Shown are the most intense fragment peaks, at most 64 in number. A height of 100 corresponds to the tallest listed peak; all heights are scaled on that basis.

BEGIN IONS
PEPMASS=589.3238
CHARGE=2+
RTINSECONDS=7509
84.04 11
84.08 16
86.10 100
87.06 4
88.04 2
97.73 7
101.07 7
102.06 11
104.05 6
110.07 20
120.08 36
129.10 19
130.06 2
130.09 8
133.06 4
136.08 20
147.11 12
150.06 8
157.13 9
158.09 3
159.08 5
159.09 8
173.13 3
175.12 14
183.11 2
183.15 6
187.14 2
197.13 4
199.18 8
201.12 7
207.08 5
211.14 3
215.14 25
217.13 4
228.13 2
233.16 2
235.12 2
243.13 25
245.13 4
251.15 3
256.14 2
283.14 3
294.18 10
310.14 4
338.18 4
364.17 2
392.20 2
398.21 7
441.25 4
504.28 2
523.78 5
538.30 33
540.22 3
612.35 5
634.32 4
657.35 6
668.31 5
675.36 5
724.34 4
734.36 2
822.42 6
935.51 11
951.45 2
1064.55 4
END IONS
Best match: LELFHPFFK
Chance of being right: 99%
Modified residues: none | Elemental formula: C61H84N12O12 | Precursor error: -0.1 ppm | Explained intensity: 67% | Bond coverage: 8 of 8 | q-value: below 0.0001 | From protein: Rho GTPase-activating protein 35 (Arhgap35, Q91YM2) | Position in protein: 931-939 | Observed mass: 1176.633 Da | Order not shown by the fragments: none
Annotated peaks:
| m/z | ion |
|---|---|
| 86.10 | L/I immonium |
| 120.08 | F immonium |
| 538.30 | y4 |
| 215.14 | a2 |
| 243.13 | b2 |
| 110.07 | H immonium |
| 129.10 | y1-H2O |
| 84.08 | K-NH3 immonium |
| 147.11 | y1 |
| 935.51 | y7 |
| 84.04 | E-H2O immonium |
| 102.06 | E immonium |
| 294.18 | y2 |
| 130.09 | y1-NH3 |
| 398.21 | internal LFH |
| 822.42 | y6 |
| 675.36 | y5 |
| 523.78 | y8-H2O(2+) |
| 1064.55 | y8 |
| 441.25 | y3 |
| 217.13 | internal PF-CO |
| 245.13 | internal PF |
| 338.18 | y5(2+) |
| 235.12 | internal HP |
| 392.20 | internal PFF |

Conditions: Species sampled: Mus musculus. Conditions of this sample: material: whole brain; genotype: microglia-specific Grb2 knockout (Cx3cr1-Cre Grb2 fl/fl); health: hydrocephalus. The digestion used trypsin. Instrument: Q Exactive Plus; fragmentation: HCD.